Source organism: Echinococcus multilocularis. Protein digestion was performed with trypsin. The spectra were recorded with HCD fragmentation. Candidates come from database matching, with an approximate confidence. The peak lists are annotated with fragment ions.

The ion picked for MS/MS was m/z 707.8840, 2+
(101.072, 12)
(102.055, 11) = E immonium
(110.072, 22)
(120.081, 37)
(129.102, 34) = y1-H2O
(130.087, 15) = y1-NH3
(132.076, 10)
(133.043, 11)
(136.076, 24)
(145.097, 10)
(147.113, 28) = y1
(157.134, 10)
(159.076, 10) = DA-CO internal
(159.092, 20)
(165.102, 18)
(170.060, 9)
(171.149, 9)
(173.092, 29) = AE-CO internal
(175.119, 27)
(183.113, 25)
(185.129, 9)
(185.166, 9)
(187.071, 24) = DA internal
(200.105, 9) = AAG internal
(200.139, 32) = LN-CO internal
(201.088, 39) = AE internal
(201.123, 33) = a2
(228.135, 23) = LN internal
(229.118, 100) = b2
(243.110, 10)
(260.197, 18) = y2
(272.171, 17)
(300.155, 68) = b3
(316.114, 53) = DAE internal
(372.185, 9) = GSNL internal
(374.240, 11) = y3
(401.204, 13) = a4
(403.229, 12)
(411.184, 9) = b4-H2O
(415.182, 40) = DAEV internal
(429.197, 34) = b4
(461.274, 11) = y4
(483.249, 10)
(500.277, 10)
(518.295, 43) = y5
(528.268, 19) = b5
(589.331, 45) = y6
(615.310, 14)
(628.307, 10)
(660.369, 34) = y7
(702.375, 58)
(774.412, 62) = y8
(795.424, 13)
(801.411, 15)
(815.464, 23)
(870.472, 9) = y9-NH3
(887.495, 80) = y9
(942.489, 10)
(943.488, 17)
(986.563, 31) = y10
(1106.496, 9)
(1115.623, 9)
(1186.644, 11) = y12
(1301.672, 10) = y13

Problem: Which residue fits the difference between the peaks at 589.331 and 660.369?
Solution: The gap equals 71.038 and corresponds to alanine (A), which has a residue mass of 71.037.

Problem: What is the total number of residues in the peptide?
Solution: It has 14 residues.

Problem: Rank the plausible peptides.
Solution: IDAEVLNAAGSNLK (very high)